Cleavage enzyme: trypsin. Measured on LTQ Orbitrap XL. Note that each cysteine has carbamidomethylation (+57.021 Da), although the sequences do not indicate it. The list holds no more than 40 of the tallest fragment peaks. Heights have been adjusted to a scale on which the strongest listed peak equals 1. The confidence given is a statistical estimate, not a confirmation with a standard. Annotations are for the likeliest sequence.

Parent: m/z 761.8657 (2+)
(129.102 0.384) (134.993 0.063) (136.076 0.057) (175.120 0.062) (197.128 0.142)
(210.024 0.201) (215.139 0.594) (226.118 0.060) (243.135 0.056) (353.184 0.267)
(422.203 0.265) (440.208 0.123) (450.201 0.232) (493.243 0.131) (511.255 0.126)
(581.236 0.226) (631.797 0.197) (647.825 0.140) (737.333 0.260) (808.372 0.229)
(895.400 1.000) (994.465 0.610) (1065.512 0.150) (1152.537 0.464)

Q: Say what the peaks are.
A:
450.201 → y4
581.236 → y5
737.333 → y7
808.372 → y8
895.400 → y9
994.465 → y10
1065.512 → y11
1152.537 → y12
243.135 → b2
129.102 → y1-18
631.797 → y13-18^2
353.184 → b3-18
440.208 → b4-18
511.255 → b5-18
215.139 → a2

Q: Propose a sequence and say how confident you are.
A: EIQSAVSAGVMGMDK
Assignment confidence: 99%

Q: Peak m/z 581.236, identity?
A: m/z 581.236: y5, the last 5 residues (MGMDK), charge 1+.

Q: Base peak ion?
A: At m/z 895.400 the ion is y9, which denotes the last 9 residues (SAGVMGMDK), charge 1+.

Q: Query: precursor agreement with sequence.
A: The error is +0.1 ppm relative to the theoretical m/z of 761.8656.

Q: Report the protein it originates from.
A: Methyl-accepting chemotaxis transducer (PP_1488, Q88MT0), residues 432 to 446.